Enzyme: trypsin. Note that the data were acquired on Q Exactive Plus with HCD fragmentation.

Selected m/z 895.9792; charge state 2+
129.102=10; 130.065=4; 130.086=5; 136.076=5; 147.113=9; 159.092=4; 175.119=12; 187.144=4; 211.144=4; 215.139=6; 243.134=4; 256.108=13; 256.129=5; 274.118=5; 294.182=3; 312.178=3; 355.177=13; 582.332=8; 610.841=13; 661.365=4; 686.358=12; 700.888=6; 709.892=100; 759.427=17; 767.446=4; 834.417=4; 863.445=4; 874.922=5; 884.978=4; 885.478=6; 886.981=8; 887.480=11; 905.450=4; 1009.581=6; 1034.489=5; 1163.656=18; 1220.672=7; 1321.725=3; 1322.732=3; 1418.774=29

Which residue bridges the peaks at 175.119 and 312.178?
Gap 137.059: histidine (H), residue mass 137.059.

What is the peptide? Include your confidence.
{"WSVPTGPGPLISSSIHR": "almost certain"}

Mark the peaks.
immonium W	159.092
y1	175.119
internal PL	211.144
b2-H2O	256.108
internal PTG	256.129
b2	274.118
y2	312.178
b3-H2O	355.177
y11++	582.332
y12++	610.841
y13++	661.365
y6	686.358
y14-H2O++	700.888
y14++	709.892
y15++	759.427
prec-H2O++	886.981
prec-H2O++ isotope	887.480
y9	1009.581
y11	1163.656
y12	1220.672
y13	1321.725
y13 isotope	1322.732
y14	1418.774

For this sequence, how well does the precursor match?
The calculated value is m/z 895.9810, and the resulting error is -2.0 ppm.